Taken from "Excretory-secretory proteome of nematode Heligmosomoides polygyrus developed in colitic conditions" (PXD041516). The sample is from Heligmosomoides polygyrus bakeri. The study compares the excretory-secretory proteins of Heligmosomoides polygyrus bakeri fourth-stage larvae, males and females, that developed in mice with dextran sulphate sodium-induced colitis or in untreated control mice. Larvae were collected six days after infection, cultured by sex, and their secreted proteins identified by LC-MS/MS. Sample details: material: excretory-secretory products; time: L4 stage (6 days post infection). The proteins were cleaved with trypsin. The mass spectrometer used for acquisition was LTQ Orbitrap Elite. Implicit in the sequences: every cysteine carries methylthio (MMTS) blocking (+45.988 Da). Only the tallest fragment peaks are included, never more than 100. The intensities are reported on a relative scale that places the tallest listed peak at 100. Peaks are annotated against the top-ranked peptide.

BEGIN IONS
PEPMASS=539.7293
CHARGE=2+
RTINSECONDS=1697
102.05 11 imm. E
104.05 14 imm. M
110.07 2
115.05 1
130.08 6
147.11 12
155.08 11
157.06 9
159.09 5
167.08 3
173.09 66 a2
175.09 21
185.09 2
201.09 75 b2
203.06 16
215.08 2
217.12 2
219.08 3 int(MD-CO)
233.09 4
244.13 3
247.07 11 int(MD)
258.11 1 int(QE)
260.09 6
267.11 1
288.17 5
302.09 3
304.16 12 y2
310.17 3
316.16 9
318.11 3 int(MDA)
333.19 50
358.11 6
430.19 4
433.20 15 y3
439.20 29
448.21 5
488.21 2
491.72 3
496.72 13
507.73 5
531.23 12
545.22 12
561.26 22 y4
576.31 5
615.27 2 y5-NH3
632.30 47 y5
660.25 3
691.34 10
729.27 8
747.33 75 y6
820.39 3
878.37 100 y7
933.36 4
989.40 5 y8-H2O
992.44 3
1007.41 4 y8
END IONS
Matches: {"AEMDAQEER": "99%"}
Modified residues: none
Molecular formula: C41H67N13O19S
Share of listed intensity explained: 60%
Cleavages seen: 7 of 8
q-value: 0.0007
Neutral mass: 1077.444 Da
Stretches of unproven order: E8-R9